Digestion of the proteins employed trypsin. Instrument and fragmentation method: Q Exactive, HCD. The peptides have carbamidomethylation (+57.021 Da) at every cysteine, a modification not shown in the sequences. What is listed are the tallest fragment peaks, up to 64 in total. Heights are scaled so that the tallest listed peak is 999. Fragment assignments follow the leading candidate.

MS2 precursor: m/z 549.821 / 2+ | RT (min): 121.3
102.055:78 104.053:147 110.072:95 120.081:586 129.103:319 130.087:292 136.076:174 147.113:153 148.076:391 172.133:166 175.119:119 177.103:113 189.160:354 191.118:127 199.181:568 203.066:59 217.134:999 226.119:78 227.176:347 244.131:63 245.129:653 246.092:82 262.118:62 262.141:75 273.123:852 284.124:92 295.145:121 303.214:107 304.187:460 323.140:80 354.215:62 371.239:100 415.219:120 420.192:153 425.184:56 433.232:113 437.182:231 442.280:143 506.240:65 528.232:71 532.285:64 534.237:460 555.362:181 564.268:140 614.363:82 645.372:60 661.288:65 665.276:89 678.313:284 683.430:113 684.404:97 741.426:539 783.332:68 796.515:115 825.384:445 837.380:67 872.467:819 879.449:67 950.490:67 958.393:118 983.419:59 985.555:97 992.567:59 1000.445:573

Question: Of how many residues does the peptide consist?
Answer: It contains 10 residues.

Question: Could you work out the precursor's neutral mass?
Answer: 1097.627 Da, from (m/z − 1.00728) × 2.

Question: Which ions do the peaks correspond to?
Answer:
ion	m/z
y1 +R	175.12
y3 +PV	371.24
y4 +A	442.28
y5 +L	555.36
y6 +E	684.40
y7 +G	741.43
y8 +M	872.47
y9 +L	985.56
b2 +IL	227.18
y3-17	354.22
a2	199.18
Imm-E	102.06
Imm-M	104.05

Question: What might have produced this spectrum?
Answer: ILMGELAPVR
P(correct): 99%

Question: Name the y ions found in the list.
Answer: y1, y3, y4, y5, y6, y7, y8 and y9.